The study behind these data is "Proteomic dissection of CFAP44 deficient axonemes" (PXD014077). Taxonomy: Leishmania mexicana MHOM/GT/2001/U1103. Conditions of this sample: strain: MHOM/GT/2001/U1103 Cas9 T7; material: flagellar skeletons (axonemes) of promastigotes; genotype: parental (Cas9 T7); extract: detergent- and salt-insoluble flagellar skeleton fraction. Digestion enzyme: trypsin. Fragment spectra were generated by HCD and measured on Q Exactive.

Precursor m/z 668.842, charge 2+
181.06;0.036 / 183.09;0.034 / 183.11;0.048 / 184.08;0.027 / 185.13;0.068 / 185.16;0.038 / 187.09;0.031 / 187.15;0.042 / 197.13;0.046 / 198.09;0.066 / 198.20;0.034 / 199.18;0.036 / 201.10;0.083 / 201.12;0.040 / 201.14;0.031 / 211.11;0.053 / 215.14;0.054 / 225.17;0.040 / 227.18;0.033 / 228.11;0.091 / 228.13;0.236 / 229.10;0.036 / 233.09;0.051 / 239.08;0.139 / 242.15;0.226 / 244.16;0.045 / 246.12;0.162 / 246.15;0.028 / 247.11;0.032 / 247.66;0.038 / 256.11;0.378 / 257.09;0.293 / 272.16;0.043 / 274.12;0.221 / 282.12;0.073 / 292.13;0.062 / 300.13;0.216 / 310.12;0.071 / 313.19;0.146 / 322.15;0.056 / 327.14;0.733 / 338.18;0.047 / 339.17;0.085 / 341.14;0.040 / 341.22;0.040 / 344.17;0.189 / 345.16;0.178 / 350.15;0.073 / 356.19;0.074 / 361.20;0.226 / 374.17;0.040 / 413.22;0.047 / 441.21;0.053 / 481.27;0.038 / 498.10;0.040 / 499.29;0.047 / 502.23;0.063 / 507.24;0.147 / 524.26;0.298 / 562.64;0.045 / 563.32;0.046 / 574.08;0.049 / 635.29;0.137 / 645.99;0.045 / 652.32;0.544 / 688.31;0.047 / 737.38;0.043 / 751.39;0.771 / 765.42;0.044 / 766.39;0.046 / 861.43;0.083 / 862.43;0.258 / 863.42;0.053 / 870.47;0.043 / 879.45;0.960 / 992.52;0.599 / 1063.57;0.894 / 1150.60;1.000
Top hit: WSALQVQYWR (prob. 99%)
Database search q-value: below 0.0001
From protein: RRP12 HEAT domain-containing protein (LMXM_32_2530, E9B492)
Residues: 504-513
Organism: Leishmania mexicana
Residues the ladder does not order: W9-R10
What each peak is: y2+ 361.20; y3+ 524.26; y4+ 652.32; y5+ 751.39; y6+ 879.45; y7+ 992.52; y8+ 1063.57; y9+ 1150.60; b2+ 274.12; b3+ 345.16; y2-NH3+ 344.17; y3-NH3+ 507.24; y4-NH3+ 635.29; y6-NH3+ 862.43; b2-H2O+ 256.11; b3-H2O+ 327.14; a2+ 246.12; AL internal 185.13; QV internal 228.13; LQ internal 242.15; QY internal 292.13; ALQ internal 313.19; YW-CO internal 322.15; LQV internal 341.22; YW internal 350.15; QVQ internal 356.19